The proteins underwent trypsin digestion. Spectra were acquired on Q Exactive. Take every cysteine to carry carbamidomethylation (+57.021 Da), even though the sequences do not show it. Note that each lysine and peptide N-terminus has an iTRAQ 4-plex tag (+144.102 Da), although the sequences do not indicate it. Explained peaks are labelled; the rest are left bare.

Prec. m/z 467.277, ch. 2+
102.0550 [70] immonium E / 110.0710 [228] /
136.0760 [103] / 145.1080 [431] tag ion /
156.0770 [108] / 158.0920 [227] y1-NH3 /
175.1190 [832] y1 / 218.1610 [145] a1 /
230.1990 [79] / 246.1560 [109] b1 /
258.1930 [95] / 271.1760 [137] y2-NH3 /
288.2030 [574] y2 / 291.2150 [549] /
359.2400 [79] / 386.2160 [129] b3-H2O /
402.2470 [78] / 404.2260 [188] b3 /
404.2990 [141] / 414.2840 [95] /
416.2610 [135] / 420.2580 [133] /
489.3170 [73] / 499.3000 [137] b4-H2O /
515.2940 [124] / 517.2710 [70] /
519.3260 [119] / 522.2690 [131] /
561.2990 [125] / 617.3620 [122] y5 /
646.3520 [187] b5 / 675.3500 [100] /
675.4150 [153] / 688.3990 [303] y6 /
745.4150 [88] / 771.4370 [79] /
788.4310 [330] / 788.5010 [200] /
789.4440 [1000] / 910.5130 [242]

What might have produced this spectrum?
TASIELR (confidence 0.95)

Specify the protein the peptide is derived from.
MKIAA0225 protein (Nup205, Q6ZQG1), residues 1178 to 1184 (not unique: other genes encoding it, 1).

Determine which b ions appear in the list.
b1, b3 and b5.